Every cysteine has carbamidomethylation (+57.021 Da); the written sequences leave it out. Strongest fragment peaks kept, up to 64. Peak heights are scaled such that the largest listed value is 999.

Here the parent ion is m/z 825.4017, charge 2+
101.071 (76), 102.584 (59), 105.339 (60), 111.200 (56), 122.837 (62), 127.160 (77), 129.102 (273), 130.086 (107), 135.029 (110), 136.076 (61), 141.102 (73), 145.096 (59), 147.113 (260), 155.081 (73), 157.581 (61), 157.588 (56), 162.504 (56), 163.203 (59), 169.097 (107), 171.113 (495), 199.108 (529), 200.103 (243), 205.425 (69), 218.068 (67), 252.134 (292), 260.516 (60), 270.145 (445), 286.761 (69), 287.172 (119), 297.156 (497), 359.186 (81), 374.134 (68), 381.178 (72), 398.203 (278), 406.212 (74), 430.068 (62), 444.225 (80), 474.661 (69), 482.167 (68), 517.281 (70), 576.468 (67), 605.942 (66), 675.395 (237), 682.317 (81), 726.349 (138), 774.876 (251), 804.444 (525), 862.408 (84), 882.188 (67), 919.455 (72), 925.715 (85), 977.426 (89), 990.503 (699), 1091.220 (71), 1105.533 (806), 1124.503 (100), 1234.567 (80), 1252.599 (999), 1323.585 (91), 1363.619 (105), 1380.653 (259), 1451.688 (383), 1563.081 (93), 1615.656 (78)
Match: TPAQFDADELRGAMK
Probability correct: 0.99
Alternative assignments: none close
Modified residues: none
Theoretical neutral mass: 1648.7879 Da
Error: +0.6 ppm
Explained intensity: 76%
Cleavages seen: 10 of 14
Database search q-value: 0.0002
Precursor neutral mass: 1648.789 Da
Order taken from the database: A7-D8, L10-R11, G12-M14
Peak identities: {"imm Q": 101.071, "y1-H2O": 129.102, "y1-NH3": 130.086, "int PA-CO": 141.102, "y1": 147.113, "int PA": 169.097, "a2": 171.113, "b2": 199.108, "int AQ": 200.103, "b3-H2O": 252.134, "b3": 270.145, "int PAQ": 297.156, "b4-NH3": 381.178, "b4": 398.203, "y4": 406.212, "int PAQF": 444.225, "y6": 675.395, "y12-NH3++": 682.317, "y13++": 726.349, "y14++": 774.876, "y7": 804.444, "y9": 990.503, "y10": 1105.533, "y11": 1252.599, "y12-NH3": 1363.619, "y12": 1380.653, "y13": 1451.688}

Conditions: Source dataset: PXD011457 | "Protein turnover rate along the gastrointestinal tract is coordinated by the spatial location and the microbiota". The sample material stems from Mus musculus. Conditions of this sample: fraction: SAX fraction pH 11. The sample was digested using trypsin. The peptide ions were fragmented by HCD.